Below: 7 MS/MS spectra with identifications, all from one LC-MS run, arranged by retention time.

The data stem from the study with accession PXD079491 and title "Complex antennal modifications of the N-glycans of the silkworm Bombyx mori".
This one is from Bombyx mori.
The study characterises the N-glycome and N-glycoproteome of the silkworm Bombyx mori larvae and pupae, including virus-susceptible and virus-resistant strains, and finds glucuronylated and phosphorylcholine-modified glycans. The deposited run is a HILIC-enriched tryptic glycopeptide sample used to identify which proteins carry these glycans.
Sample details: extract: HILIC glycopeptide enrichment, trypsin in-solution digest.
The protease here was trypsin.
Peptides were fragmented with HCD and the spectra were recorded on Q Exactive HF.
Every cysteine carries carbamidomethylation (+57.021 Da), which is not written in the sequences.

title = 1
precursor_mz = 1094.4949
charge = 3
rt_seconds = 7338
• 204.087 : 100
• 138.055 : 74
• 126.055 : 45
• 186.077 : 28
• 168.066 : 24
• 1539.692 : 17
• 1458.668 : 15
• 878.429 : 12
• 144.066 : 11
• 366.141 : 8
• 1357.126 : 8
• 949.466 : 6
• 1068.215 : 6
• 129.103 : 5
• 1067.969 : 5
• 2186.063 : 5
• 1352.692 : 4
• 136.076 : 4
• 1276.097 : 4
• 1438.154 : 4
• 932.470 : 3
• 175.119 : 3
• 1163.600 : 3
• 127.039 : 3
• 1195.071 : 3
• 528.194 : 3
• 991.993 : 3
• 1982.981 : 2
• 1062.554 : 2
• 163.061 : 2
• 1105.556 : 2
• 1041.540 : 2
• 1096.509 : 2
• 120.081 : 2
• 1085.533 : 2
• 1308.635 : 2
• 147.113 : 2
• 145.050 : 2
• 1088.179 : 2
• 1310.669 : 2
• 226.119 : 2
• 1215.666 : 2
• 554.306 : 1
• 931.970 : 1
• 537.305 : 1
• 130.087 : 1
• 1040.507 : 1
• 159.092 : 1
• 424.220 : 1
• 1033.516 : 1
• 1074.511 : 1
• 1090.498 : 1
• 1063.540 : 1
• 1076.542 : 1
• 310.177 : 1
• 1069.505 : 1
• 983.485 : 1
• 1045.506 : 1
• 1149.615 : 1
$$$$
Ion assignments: 147.113 is y1 | 310.177 is y2 | 424.220 is y3 | 537.305 is y4 | 878.429 is y7 | 949.466 is y8 | 1062.554 is y9 | 1163.600 is y10 | 1310.669 is y11 | 1105.556 is b10 | 129.103 is y1-H2O | 130.087 is y1-NH3 | 226.119 is b2-H2O | 138.055 is HexNAc fragment oxonium | 144.066 is HexNAc fragment oxonium | 168.066 is HexNAc-2H2O oxonium | 186.077 is HexNAc-H2O oxonium | 204.087 is HexNAc oxonium | 366.141 is HexHexNAc oxonium | 528.194 is Hex2HexNAc oxonium | 991.993 is Y0 2+ | 1195.071 is Y2 2+ | 1276.097 is Y3 2+ | 1357.126 is Y4 2+ | 1438.154 is Y5 2+ | 1982.981 is Y0 | 2186.063 is Y1 | 120.081 is imm F | 136.076 is imm Y
Ranked matches:
1) DKDLSNFTLAPEDLNYK with an N-glycan of about 1298 Da, composition not settled | 90%
Precursor neutral mass: 3280.463 Da

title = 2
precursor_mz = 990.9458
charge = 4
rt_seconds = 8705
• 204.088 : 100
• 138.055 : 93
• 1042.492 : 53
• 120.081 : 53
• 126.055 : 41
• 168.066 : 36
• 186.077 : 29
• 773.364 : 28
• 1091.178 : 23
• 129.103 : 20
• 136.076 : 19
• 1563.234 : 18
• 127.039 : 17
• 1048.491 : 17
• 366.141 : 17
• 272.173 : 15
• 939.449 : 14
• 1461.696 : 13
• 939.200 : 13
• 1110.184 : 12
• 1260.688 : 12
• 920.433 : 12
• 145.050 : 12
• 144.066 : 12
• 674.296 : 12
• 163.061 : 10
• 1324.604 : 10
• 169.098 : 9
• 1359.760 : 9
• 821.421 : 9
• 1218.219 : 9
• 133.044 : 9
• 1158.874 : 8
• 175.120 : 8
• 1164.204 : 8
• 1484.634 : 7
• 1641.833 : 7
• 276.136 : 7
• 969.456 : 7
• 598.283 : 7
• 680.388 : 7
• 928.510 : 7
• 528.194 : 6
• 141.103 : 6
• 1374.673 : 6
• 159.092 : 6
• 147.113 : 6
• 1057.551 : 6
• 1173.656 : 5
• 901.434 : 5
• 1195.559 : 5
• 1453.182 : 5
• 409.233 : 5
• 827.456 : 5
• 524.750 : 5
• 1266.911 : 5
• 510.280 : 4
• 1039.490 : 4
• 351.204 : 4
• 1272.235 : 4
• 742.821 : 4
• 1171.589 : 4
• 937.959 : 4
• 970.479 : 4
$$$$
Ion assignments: 175.120 is y1 | 272.173 is y2 | 409.233 is y3 | 510.280 is y4 | 680.388 is y6 | 827.456 is y7 | 928.510 is y8 | 1057.551 is y9 | 1171.589 is y10 | 674.296 is b7 | 773.364 is b8 | 920.433 is b9 | 1048.491 is b10 | 524.750 is b10 2+ | 1195.559 is b11 | 598.283 is b11 2+ | 1324.604 is b12 | 1484.634 is b13 | 742.821 is b13 2+ | 169.098 is b2-NH3 | 138.055 is HexNAc fragment oxonium | 144.066 is HexNAc fragment oxonium | 168.066 is HexNAc-2H2O oxonium | 186.077 is HexNAc-H2O oxonium | 204.088 is HexNAc oxonium | 366.141 is HexHexNAc oxonium | 528.194 is Hex2HexNAc oxonium | 1042.492 is Y1 3+ | 1091.178 is Y1+Fuc 3+ | 1110.184 is Y2 3+ | 1158.874 is Y2+Fuc 3+ | 1164.204 is Y3 3+ | 1218.219 is Y4 3+ | 1272.235 is Y5 3+ | 1461.696 is Y0 2+ | 1563.234 is Y1 2+ | 276.136 is internal FQ | 120.081 is imm F | 133.044 is imm C(cam)
Ranked matches:
1) KGCGAAEVFQFECPAVN[+1038.3751]ETFGLTHPR | 90%
PTMs: an N-glycan of composition HexNAc2Hex3Fuc1 on N17; Precursor neutral mass: 3959.754 Da

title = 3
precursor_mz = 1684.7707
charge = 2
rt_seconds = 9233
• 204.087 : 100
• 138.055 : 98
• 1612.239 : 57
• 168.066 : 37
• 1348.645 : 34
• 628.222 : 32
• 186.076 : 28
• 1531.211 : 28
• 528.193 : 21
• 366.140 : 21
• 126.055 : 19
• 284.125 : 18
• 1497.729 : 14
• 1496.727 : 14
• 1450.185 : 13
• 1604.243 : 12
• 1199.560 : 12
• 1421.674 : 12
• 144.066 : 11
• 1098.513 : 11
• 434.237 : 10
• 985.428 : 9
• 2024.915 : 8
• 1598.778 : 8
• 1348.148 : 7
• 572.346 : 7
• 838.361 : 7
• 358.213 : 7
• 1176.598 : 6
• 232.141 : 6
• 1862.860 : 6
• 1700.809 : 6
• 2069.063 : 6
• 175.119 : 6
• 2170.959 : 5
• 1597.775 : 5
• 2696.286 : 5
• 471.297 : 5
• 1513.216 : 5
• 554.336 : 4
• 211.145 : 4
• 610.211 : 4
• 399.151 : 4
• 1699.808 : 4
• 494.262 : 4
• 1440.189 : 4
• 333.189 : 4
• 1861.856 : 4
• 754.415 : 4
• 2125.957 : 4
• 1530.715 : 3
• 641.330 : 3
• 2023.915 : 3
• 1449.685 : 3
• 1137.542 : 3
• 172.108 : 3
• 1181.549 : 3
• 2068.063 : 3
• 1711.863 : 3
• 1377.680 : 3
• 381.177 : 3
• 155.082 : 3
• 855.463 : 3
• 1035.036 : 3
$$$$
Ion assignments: 175.119 is y1 | 232.141 is y2 | 333.189 is y3 | 434.237 is y4 | 628.222 is b7 | 838.361 is b9 | 985.428 is b10 | 1098.513 is b11 | 1199.560 is b12 | 610.211 is b7-H2O | 1181.549 is b12-H2O | 138.055 is HexNAc fragment oxonium | 144.066 is HexNAc fragment oxonium | 168.066 is HexNAc-2H2O oxonium | 186.076 is HexNAc-H2O oxonium | 204.087 is HexNAc oxonium | 366.140 is HexHexNAc oxonium | 528.193 is Hex2HexNAc oxonium | 1348.148 is Y1 2+ | 1449.685 is Y2 2+ | 1530.715 is Y3 2+ | 155.082 is internal PG | 211.145 is internal PL | 284.125 is internal PGE | 358.213 is internal PLF | 381.177 is internal PGEP | 399.151 is internal DPGE | 471.297 is internal PLFL | 494.262 is internal PGEPL | 572.346 is internal PLFLT | 641.330 is internal PGEPLF
Ranked matches:
1) DGGDPGEPLFLTPYVESGNITTGR plus an N-glycan near 876 Da; its composition is open | 90%
Precursor neutral mass: 3367.527 Da

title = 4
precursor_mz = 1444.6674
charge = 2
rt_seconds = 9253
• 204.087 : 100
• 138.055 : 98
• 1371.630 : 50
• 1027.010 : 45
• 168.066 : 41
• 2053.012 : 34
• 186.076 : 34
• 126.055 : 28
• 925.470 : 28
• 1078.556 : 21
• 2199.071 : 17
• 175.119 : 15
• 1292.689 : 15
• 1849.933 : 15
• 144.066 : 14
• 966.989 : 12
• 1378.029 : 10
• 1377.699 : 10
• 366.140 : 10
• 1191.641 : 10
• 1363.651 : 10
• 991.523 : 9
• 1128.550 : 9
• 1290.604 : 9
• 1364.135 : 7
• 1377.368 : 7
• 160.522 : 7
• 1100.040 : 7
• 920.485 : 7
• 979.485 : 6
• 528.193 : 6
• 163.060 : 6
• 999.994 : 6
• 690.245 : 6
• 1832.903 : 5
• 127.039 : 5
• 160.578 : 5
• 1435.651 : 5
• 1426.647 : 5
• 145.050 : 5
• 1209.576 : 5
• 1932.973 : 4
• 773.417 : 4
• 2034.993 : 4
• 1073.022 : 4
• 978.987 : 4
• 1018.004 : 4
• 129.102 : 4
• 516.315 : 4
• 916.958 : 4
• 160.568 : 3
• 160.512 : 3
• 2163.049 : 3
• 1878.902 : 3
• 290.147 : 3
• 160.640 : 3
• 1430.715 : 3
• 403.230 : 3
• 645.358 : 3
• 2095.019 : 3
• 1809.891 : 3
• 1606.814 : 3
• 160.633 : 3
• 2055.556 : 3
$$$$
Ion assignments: 175.119 is y1 | 290.147 is y2 | 403.230 is y3 | 516.315 is y4 | 645.358 is y5 | 773.417 is y6 | 920.485 is y7 | 991.523 is y8 | 1078.556 is y9 | 1191.641 is y10 | 1292.689 is y11 | 1606.814 is y14 | 138.055 is HexNAc fragment oxonium | 144.066 is HexNAc fragment oxonium | 168.066 is HexNAc-2H2O oxonium | 186.076 is HexNAc-H2O oxonium | 204.087 is HexNAc oxonium | 366.140 is HexHexNAc oxonium | 528.193 is Hex2HexNAc oxonium | 925.470 is Y0 2+ | 1027.010 is Y1 2+ | 1100.040 is Y1+Fuc 2+ | 1128.550 is Y2 2+ | 1209.576 is Y3 2+ | 1290.604 is Y4 2+ | 1371.630 is Y5 2+ | 1849.933 is Y0 | 2053.012 is Y1 | 2199.071 is Y1+Fuc
Ranked matches:
1) KDENATLSAFQELLDR, glycosylated (about 1038 Da of glycan, composition uncertain) | 90%
Precursor neutral mass: 2887.320 Da

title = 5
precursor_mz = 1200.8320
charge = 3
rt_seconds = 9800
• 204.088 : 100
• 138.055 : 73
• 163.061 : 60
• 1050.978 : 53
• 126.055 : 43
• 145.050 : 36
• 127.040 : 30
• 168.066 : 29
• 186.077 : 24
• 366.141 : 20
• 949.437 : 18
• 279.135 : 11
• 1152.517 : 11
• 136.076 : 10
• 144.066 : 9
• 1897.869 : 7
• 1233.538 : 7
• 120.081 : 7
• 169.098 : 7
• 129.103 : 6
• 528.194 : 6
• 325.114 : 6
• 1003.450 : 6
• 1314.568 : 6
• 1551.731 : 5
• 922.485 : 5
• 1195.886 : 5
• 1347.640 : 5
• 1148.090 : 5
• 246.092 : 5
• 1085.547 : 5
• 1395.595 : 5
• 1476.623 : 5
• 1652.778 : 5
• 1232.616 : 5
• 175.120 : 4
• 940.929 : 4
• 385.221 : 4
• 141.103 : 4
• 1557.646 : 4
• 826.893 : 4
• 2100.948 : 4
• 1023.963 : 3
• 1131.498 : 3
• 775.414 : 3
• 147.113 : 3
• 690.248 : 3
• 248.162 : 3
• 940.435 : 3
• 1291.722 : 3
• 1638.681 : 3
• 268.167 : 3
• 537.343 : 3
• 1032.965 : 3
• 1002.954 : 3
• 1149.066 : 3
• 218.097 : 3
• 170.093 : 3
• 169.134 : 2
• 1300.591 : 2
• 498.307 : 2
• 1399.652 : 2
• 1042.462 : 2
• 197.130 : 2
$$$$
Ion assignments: 147.113 is y1 | 248.162 is y2 | 385.221 is y3 | 498.307 is y4 | 775.414 is y6 | 922.485 is y7 | 1085.547 is y8 | 1232.616 is y9 | 1347.640 is y10 | 1551.731 is y12 | 1652.778 is y13 | 826.893 is y13 2+ | 246.092 is b2 | 129.103 is y1-H2O | 218.097 is a2 | 138.055 is HexNAc fragment oxonium | 144.066 is HexNAc fragment oxonium | 168.066 is HexNAc-2H2O oxonium | 186.077 is HexNAc-H2O oxonium | 204.088 is HexNAc oxonium | 366.141 is HexHexNAc oxonium | 528.194 is Hex2HexNAc oxonium | 949.437 is Y0 2+ | 1050.978 is Y1 2+ | 1152.517 is Y2 2+ | 1233.538 is Y3 2+ | 1314.568 is Y4 2+ | 1395.595 is Y5 2+ | 1897.869 is Y0 | 2100.948 is Y1 | 120.081 is imm F | 136.076 is imm Y
Ranked matches:
1) NMTGFDFYFNYLHTK carrying about 1703 Da of N-glycan of unsettled composition | 90%
Precursor neutral mass: 3599.474 Da

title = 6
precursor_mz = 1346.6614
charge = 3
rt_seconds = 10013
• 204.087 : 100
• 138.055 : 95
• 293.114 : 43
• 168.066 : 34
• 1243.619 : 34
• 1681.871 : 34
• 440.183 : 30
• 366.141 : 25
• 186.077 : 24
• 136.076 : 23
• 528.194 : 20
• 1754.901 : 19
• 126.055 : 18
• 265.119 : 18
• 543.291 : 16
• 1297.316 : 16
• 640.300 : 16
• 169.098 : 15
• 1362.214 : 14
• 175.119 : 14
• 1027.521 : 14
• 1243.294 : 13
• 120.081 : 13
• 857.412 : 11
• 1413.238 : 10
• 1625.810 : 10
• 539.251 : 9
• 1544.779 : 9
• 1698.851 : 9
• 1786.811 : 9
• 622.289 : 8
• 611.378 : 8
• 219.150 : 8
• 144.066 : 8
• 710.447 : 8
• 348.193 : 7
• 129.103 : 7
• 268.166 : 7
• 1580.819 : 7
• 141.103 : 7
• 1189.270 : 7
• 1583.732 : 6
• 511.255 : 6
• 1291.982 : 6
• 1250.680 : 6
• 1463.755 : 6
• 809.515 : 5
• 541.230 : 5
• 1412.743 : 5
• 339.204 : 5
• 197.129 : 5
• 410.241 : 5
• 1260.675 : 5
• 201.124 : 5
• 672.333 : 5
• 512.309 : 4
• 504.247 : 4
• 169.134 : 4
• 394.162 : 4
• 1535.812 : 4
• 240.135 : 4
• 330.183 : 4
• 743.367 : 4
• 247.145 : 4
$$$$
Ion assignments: 175.119 is y1 | 543.291 is y5 | 672.333 is y6 | 743.367 is y7 | 857.412 is y8 | 1027.521 is y10 | 1583.732 is y15 | 1260.675 is y24 2+ | 293.114 is b2 | 440.183 is b3 | 539.251 is b4 | 640.300 is b5 | 1250.680 is b11 | 265.119 is a2 | 511.255 is a4 | 138.055 is HexNAc fragment oxonium | 144.066 is HexNAc fragment oxonium | 168.066 is HexNAc-2H2O oxonium | 186.077 is HexNAc-H2O oxonium | 204.087 is HexNAc oxonium | 366.141 is HexHexNAc oxonium | 528.194 is Hex2HexNAc oxonium | 1189.270 is Y2 3+ | 1243.294 is Y3 3+ | 1681.871 is Y1 2+ | 1754.901 is Y1+Fuc 2+ | 169.134 is internal PV-CO | 197.129 is internal PV | 201.124 is internal VT | 219.150 is internal FV-CO | 247.145 is internal FV | 330.183 is internal FVT-H2O | 348.193 is internal FVT | 512.309 is internal PLTSL | 611.378 is internal PLTSLV | 120.081 is imm F | 136.076 is imm Y | 1243.619 is Y3 3+ isotope
Ranked matches:
1) YEFVTPLTSLVVVKPN[+876.3223]ETDAVNAEPVGDR selected as M+2 | 90%
PTMs: an N-glycan of composition HexNAc2Hex2Fuc1 on N16; Precursor neutral mass: 4036.962 Da (M+2 peak)

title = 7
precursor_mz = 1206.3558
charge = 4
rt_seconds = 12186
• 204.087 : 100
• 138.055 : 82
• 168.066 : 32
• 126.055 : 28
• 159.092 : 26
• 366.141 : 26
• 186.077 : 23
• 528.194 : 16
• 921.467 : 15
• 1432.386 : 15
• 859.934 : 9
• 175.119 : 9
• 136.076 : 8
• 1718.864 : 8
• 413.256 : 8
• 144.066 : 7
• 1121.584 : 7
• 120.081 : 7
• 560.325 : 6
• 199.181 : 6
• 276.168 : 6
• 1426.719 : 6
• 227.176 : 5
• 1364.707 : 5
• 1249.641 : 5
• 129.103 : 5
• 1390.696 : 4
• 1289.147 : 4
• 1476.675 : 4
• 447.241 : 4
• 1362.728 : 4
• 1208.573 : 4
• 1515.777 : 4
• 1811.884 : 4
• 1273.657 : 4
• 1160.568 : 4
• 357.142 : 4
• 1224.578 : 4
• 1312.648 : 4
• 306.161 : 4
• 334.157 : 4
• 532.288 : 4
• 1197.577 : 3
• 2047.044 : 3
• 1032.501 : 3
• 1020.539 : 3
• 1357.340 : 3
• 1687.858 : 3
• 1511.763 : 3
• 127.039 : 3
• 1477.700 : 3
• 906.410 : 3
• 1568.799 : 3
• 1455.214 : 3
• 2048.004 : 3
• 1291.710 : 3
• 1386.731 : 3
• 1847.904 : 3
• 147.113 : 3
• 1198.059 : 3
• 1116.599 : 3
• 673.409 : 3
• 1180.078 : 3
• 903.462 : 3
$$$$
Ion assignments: 175.119 is y1 | 276.168 is y2 | 227.176 is b2 | 413.256 is b3 | 560.325 is b4 | 673.409 is b5 | 903.462 is b7 | 1032.501 is b8 | 1160.568 is b9 | 1273.657 is b10 | 1386.731 is b11 | 1515.777 is b12 | 1116.599 is b19 2+ | 1289.147 is b22 2+ | 1687.858 is b30 2+ | 199.181 is a2 | 138.055 is HexNAc fragment oxonium | 144.066 is HexNAc fragment oxonium | 168.066 is HexNAc-2H2O oxonium | 186.077 is HexNAc-H2O oxonium | 204.087 is HexNAc oxonium | 366.141 is HexHexNAc oxonium | 528.194 is Hex2HexNAc oxonium | 1364.707 is Y0 3+ | 1432.386 is Y1 3+ | 306.161 is internal WF-CO | 334.157 is internal WF | 357.142 is internal PGSD | 447.241 is internal LWF | 120.081 is imm F | 159.092 is imm W
Ranked matches:
1) ILWFLDDEQLLEGVHQPVVTDEPGSDLQTVSQNITR plus an N-glycan near 730 Da; its composition is open | 90%
Precursor neutral mass: 4821.394 Da